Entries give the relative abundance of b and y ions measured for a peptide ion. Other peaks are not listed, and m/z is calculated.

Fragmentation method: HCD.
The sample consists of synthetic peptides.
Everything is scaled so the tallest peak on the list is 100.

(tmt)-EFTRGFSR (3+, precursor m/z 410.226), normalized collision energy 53
175.119 60 y1
262.151 22 y2
311.675 2 y5++
359.213 100 b1
382.219 3 b4++
409.219 6 y3
435.733 1 y7++
466.241 27 y4
506.281 14 b2
607.329 3 b3

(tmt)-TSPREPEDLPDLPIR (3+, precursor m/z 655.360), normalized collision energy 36
175.119 22 y1
288.203 1 y2
331.218 4 b1
336.206 12 b4++
355.713 4 y6++
385.256 8 y3
400.727 10 b5++
418.250 8 b2
498.340 86 y4
513.775 7 b7++
571.288 87 b8++
582.817 1 y10++
613.367 4 y5
627.830 13 b9++
676.356 2 b10++
710.420 18 y6
733.870 100 b11++
773.915 2 y13++
790.412 17 b12++
817.431 3 y14++
823.504 31 y7
838.938 3 b13++
895.480 5 b14++
938.531 6 y8
1067.573 1 y9
1141.569 4 b8
1164.626 12 y10
1254.653 2 b9
1293.668 2 y11
1466.732 2 b11

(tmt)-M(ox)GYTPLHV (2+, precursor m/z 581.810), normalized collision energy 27
255.145 92 y2
368.229 2 y3
377.206 2 b1
465.282 16 y4
523.271 100 b7++
566.330 2 y5
597.290 5 b3
698.338 25 b4
786.414 1 y7
908.475 75 b6

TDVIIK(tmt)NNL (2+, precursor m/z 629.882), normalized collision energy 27
217.082 25 b2
316.150 100 b3
429.234 50 b4
472.311 25 y6++
521.845 12 y7++
564.335 25 b8++
717.446 75 y4
830.530 75 y5
899.576 25 b6
943.614 25 y6

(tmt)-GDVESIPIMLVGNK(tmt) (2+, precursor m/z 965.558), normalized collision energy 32
287.192 4 b1
376.276 19 y1
402.219 37 b2
490.319 11 y2
501.287 14 b3
547.340 50 y3
550.839 1 y8++
630.330 29 b4
646.409 22 y4
717.362 63 b5
759.493 15 y5
830.446 84 b6
890.533 18 y6
927.498 5 b7
1003.617 3 y7
1040.583 13 b8
1100.670 100 y8
1171.623 11 b9
1213.754 6 y9
1284.707 10 b10
1300.786 9 y10
1383.776 8 b11
1429.829 6 y11
1440.797 2 b12
1528.897 6 y12
1554.840 2 b13
1643.924 1 y13

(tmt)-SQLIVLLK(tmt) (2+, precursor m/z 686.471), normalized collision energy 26
317.202 25 b1
376.276 100 y1
445.261 25 b2
489.360 50 y2
558.345 49 b3
602.444 53 y3
671.429 67 b4
701.512 67 y4
770.497 57 b5
814.596 42 y5
883.581 44 b6
927.680 24 y6
996.665 44 b7
1055.739 23 y7

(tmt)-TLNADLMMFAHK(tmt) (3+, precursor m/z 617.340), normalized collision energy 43
257.171 35 y2++
292.690 10 y3++
331.218 12 b1
376.276 76 y1
444.302 12 b2
513.335 37 y2
558.345 19 b3
584.372 21 y3
629.382 7 b4
731.440 13 y4
744.409 100 b5
857.493 37 b6
862.481 7 y5
988.534 14 b7
993.521 4 y6